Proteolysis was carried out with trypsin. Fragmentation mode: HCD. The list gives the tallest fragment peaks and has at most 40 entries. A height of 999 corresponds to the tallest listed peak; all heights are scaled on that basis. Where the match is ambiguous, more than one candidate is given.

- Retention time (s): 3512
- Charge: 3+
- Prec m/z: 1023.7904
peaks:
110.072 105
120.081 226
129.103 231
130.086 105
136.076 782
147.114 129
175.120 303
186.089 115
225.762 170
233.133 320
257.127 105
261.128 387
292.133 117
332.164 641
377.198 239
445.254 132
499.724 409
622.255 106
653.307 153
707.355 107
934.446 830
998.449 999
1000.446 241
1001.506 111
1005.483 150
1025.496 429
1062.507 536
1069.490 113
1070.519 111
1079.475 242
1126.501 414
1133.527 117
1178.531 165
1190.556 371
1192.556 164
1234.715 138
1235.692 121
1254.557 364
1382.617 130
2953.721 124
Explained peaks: {"175.120": "y1 +R", "377.198": "y3 +AM", "653.307": "y5 +FE", "998.449": "y8 +PTM(+15.99)", "499.724": "y8(2+)", "1069.490": "y9 +A", "1126.501": "y10 +G", "1254.557": "y12 +GA", "1382.617": "y13 +Q", "261.128": "b2 +M(+15.99)I", "332.164": "b3 +A", "445.254": "b4 +L", "707.355": "b6 +FD", "1079.475": "b9 +NEE", "1178.531": "b10 +V", "934.446": "y8-CH4SO", "1005.483": "y9-CH4SO", "1062.507": "y10-CH4SO", "233.133": "a2", "186.089": "int QG", "257.127": "int QGA", "622.255": "int PTM(+15.99)FE", "120.081": "F immonium", "136.076": "Y immonium"}
Peptide call: M(+15.99)IALFDNEEVGSDSYQGAGAPTM(+15.99)FEAMR
Estimated confidence: highly likely
PTMs: oxidation on M1 and oxidation on M23 | Calculated mass: 3068.3202 Da | Matched intensity: 74% | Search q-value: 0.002 | Order not fixed by the main ion series: M1-I2, F5-D6, N7-E9, G11-Y15, G17-A18, P21-M23, F24-E25, A26-M27